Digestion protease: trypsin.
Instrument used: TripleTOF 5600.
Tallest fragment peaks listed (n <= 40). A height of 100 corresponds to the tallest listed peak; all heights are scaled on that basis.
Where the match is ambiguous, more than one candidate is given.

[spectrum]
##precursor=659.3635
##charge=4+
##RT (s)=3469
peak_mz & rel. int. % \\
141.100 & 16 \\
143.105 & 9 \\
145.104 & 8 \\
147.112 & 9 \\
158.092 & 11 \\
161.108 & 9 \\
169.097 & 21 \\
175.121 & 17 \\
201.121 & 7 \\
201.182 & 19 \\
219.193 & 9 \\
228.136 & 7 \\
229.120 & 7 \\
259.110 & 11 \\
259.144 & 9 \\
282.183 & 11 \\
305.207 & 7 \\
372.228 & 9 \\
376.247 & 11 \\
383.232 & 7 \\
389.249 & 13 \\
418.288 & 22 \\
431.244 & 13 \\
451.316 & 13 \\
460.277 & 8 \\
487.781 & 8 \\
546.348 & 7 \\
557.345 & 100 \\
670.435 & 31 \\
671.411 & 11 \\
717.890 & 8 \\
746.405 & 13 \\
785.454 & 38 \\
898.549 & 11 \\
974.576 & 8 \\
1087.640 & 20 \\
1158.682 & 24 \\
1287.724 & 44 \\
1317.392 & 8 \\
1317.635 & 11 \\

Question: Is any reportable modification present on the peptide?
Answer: Yes. On the peptide: an iTRAQ 8-plex tag on the N-terminus.

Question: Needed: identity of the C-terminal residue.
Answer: It is arginine (R).

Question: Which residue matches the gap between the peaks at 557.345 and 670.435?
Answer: The step is 113.090; leucine or isoleucine (L/I) has residue mass 113.084 and matches it.

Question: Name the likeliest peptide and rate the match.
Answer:
#1 [iTRAQ8plex]-AAREELLAEFGSGTLDLPALTR [confident, 99%]

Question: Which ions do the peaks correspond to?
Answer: 175.121 = y_1, 389.249 = y_3, 557.345 = y_5, 670.435 = y_6, 785.454 = y_7, 898.549 = y_8, 376.247 = b_1, 431.244 = b_5^2, 974.576 = b_6, 487.781 = b_6^2, 1087.640 = b_7, 1158.682 = b_8, 1287.724 = b_9, 717.890 = b_10^2, 746.405 = b_11^2, 158.092 = y_1-17, 259.144 = y_2-17, 372.228 = y_3-17, 169.097 = internal PA, 229.120 = internal LD, 282.183 = internal LPA, 383.232 = internal PALT

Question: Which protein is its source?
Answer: Epiplakin (EPPK1, P58107), residues 2548 to 2569.

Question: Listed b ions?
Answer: b1, b5, b6, b7, b8, b9, b10 and b11.

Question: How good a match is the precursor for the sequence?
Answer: A theoretical m/z of 659.3656 puts the error at -3.1 ppm.

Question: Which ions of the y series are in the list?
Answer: y1, y3, y5, y6, y7 and y8.